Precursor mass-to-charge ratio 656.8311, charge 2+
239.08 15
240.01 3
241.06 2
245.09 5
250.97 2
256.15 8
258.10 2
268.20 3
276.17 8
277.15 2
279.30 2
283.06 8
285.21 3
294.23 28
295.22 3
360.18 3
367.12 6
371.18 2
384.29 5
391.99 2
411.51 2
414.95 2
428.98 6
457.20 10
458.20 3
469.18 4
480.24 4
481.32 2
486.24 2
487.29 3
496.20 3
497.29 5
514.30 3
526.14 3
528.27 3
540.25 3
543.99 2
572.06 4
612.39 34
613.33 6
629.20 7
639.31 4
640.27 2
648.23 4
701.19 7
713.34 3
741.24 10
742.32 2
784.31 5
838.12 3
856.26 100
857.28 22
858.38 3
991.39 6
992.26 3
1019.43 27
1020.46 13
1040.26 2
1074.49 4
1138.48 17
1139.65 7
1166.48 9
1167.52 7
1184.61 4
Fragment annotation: y2 = 294.23; y3 = 457.20; y5 = 701.19; b2 = 256.15; b3 = 384.29; b4 = 497.29; b5 = 612.39; b6 = 741.24; b7 = 856.26; b8 = 1019.43; b9 = 1166.48; y2-18 = 276.17; b2-17 = 239.08; b3-17 = 367.12; b4-17 = 480.24; a9 = 1138.48; y3 13C = 458.20; b5 13C = 613.33; b6 13C = 742.32; b7 13C = 857.28; b8 13C = 1020.46; b9 13C = 1167.52
Top candidate: VRQLDEDYFK (prob. 99%)
Mods: none
Chemical formula: C59H89N15O19
Error: +1.3 ppm
Explained intensity: 71%
Cleavages seen: 8 of 9
Protein: Putative pyruvate, phosphate dikinase regulatory protein (yqfL, P54470)
Residues: 113-122
Taxon: Bacillus subtilis
Observed mass: 1311.648 Da
Order not fixed by the main ion series: V1-R2

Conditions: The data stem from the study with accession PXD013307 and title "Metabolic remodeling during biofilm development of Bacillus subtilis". The sample was prepared from Bacillus subtilis subsp. subtilis NCIB 3610 = ATCC 6051 = DSM 10. The sample: strain: NCIB 3610; material: pellicle biofilm cells; time: 32 h. Proteolytic enzyme: trypsin. Fragmented by HCD. Fragments were measured at unit resolution, so match them within 0.5 m/z.